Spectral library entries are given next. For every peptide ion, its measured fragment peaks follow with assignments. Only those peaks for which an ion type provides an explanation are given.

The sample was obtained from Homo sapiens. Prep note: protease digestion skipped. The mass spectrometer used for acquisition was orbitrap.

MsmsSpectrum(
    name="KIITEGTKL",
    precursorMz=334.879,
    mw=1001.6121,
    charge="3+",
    MZ=[74.061,84.045,84.082,86.097,101.108,102.056,132.103,200.632,214.193,219.659,224.177,225.160,242.187,243.171,260.198,269.161,287.173,327.276,337.260,338.245,343.236,355.271,361.245,400.257,416.216,418.267,428.325,438.308,456.319,529.300,547.309],
    rel=[490,472,1000,742,98,745,93,65,56,57,71,124,186,58,386,116,40,101,153,81,57,286,82,107,50,395,49,366,128,289,72],
    ann=["imm T","imm E-H2O","imm K-NH3","imm L/I","a1+","imm E","y1+","y4-H2O++","a2+","b4-H2O++","b2-H2O+","b2-NH3+","b2+","y2-NH3+","y2+","int(GTK-H2O)","int(GTK)","a3+","b3-H2O+","b3-NH3+","y3-H2O+","b3+","y3+","y4-H2O+","int(EGTK)","y4+","a4+","b4-H2O+","b4+","y5-H2O+","y5+"]
)
Estimated probability: 99%

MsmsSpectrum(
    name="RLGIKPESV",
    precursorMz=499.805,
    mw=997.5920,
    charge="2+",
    MZ=[72.082,84.045,84.082,86.097,118.087,187.108,199.108,205.119,227.103,314.135,327.214,333.227,388.744,397.749,412.304,413.205,423.273,431.215,432.260,432.751,440.300,441.265,442.230,490.801,491.292,551.367,559.309,568.394,766.492,794.492],
    rel=[156,36,149,157,119,42,187,189,416,148,33,197,198,303,161,83,64,271,177,32,329,302,33,212,80,146,45,1000,53,124],
    ann=["imm V","imm E-H2O","imm K-NH3","imm L/I","y1+","y2-H2O+","int(PE-CO)","y2+","int(PE)","int(PES)","b3+","b6++","b7-H2O++","b7++","a4+","y4-H2O+","b4-NH3+","y4+","b8-H2O++","b8-NH3++","b4+","b8++","int(KPES)","precursor-H2O++","precursor-NH3++","b5-NH3+","y5+","b5+","a7+","b7+"]
)
Estimated probability: 99%

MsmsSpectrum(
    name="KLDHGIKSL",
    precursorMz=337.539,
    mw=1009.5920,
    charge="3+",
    MZ=[84.081,86.097,110.072,132.103,201.124,219.135,239.128,247.642,308.172,310.116,327.701,331.862,340.187,347.229,366.177,376.210,385.215,386.242,388.228,423.200,517.335,534.272,647.352,664.379,769.426,862.481,864.496,882.509],
    rel=[1000,534,242,108,47,69,101,24,32,29,110,72,35,52,36,56,94,25,28,84,39,65,46,45,33,44,55,93],
    ann=["imm K-NH3","imm L/I","imm H","y1+","y2-H2O+","y2+","b4-NH3++","b4++","int(HGI)","int(DHG)","y6++","precursor-NH3+++","b3-NH3+","y3+","int(LDH)","y7-H2O++","y7++","int(GIKS)","b7-NH3++","int(LDHG)","y5+","b5-NH3+","b6-NH3+","b6+","y7+","b8-NH3+","y8-H2O+","y8+"]
)
Estimated probability: 99%

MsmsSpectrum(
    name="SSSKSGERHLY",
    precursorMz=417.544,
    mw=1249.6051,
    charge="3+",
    MZ=[102.056,110.072,136.076,147.077,175.072,182.082,295.168,359.524,431.217,469.730,478.731,495.261,535.276,582.299,774.395,861.422,1076.552,1163.579],
    rel=[417,420,1000,731,271,388,93,96,119,90,443,233,155,163,192,761,523,419],
    ann=["imm E","imm H","imm Y","a2+","b2+","y1+","y2+","y9+++","y7++","b9-H2O++","b9++","y8++","b10++","y10++","y6+","y7+","y9+","y10+"]
)
Estimated probability: 99%

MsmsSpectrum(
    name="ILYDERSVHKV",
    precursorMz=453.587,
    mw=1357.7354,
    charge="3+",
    MZ=[110.072,136.076,199.181,227.176,229.156,246.182,383.240,427.746,472.253,485.258,548.780,566.793,614.331,623.335,836.474,854.482,969.512,1114.565,1132.573],
    rel=[525,458,1000,218,120,683,109,478,87,120,37,868,107,598,220,59,175,208,53],
    ann=["imm H","imm Y","a2+","b2+","y2-NH3+","y2+","y3+","y7++","int(ERSV)","y8++","b9-NH3++","y9++","y10-H2O++","y10++","y7-H2O+","y7+","y8+","y9-H2O+","y9+"]
)
Estimated probability: 99%

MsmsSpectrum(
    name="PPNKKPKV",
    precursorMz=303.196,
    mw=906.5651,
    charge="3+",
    MZ=[70.066,72.082,84.082,184.109,195.114,212.104,226.155,243.145,246.181,257.198,283.178,297.521,340.198,343.235,437.253,468.292,471.329,599.431,693.443,790.497,793.494,810.522],
    rel=[1000,211,188,17,57,79,121,31,42,25,24,24,42,131,18,44,26,17,167,98,88,333],
    ann=["imm P","imm V","imm K-NH3","int(PN-CO)","b2+","int(PN)","int(KP)","int(NK)","y2+","int(KK)","b5++","precursor-NH3+++","int(PNK)","y3+","b4+","int(PNKK)","y4+","y5+","int(PNKKPK)","b7+","y7-NH3+","y7+"]
)
Estimated probability: 99%